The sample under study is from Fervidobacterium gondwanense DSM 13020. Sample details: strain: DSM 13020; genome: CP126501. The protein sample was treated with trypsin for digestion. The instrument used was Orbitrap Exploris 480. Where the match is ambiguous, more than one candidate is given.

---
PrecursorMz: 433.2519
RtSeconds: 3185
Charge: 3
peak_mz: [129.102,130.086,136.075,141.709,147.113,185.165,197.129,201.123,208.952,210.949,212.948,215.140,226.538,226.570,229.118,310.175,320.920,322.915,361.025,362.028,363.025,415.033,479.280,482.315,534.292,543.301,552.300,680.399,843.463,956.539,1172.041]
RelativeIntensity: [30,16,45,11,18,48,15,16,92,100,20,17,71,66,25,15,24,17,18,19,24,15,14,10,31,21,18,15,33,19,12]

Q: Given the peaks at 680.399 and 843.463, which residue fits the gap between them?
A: The interval measures 163.064 and matches tyrosine (Y), residue mass 163.063.

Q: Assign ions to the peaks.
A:
* 129.102 = y1-H2O
* 130.086 = y1-NH3
* 136.075 = imm Y
* 147.113 = y1
* 185.165 = a2
* 310.175 = y2
* 534.292 = y4-H2O
* 543.301 = y8 2+
* 552.300 = y4
* 680.399 = y5
* 843.463 = y6
* 956.539 = y7

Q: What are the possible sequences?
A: LVEIYKEIYK, probability 0.99

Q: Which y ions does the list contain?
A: y1, y2, y4, y5, y6, y7 and y8.

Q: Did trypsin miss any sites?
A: 1 left uncut: after K6.

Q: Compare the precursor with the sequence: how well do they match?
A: The m/z calculates to 433.2516, so the error is +0.7 ppm.

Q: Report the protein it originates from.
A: Pyruvate, phosphate dikinase (SAMN02745226_00613, A0A1M7S7Q3), residues 184 to 193.